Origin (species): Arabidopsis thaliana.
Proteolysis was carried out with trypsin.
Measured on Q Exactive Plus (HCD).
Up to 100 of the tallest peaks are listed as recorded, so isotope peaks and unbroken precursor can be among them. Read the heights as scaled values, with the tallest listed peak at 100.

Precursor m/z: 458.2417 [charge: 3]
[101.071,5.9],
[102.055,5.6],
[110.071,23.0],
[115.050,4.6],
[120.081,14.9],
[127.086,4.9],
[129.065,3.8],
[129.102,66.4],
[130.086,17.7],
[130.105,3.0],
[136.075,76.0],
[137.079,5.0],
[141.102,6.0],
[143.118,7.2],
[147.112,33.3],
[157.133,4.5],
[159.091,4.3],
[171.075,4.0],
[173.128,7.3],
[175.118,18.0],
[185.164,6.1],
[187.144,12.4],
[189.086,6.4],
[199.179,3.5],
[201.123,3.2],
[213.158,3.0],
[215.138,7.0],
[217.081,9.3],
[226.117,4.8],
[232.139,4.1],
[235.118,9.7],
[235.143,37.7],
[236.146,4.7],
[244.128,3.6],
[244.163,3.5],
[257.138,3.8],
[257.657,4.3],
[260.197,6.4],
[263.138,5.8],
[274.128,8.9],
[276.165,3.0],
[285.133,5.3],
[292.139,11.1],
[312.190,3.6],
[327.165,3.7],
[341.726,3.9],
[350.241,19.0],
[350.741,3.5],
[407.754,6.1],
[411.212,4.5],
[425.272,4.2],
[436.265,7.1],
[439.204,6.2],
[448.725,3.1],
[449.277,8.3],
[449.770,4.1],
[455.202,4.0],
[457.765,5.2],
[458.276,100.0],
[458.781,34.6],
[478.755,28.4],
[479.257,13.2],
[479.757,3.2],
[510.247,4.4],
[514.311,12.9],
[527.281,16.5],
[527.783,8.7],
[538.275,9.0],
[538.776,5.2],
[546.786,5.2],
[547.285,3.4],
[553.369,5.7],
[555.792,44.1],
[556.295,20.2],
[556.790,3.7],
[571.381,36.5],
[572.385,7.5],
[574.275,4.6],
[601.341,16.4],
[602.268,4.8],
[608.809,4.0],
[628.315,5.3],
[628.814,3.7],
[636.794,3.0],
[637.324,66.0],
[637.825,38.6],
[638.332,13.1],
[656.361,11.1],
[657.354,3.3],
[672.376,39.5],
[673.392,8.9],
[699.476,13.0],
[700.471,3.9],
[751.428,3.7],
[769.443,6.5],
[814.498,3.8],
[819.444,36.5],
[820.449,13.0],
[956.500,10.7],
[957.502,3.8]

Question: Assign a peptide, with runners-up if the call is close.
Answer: VYGPHFASPK[+114.0429]R
Probability: 99%

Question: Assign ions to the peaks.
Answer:
- immonium H, 110.071
- immonium F, 120.081
- immonium Y, 136.075
- immonium Y isotope, 137.079
- y1, 175.118
- int PH, 235.118
- a2, 235.143
- a2 isotope, 236.146
- int HF-CO, 257.138
- y3++, 257.657
- b2, 263.138
- int HF, 285.133
- int GPH, 292.139
- int GPHF, 439.204
- int YGPH, 455.202
- y7++, 478.755
- y7++ isotope, 479.257
- y7++ 2nd isotope, 479.757
- y3, 514.311
- y8++, 527.281
- y8++ isotope, 527.783
- y9-H2O++, 546.786
- y9-H2O++ isotope, 547.285
- y9++, 555.792
- y9++ isotope, 556.295
- y4, 601.341
- y10-H2O++, 628.315
- y10-H2O++ isotope, 628.814
- y10++, 637.324
- y10++ isotope, 637.825
- y10++ 2nd isotope, 638.332
- y5, 672.376
- y6, 819.444
- y6 isotope, 820.449
- y7, 956.500
- y7 isotope, 957.502

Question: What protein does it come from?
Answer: Glutathione S-transferase F9 (GSTF9, O80852), residues 5 to 15.

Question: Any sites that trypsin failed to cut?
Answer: No missed sites.

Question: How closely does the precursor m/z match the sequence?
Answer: Error in ppm: -1.1 (calculated m/z 458.2422).

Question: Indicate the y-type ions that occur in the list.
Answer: y1, y3, y4, y5, y6, y7, y8, y9 and y10.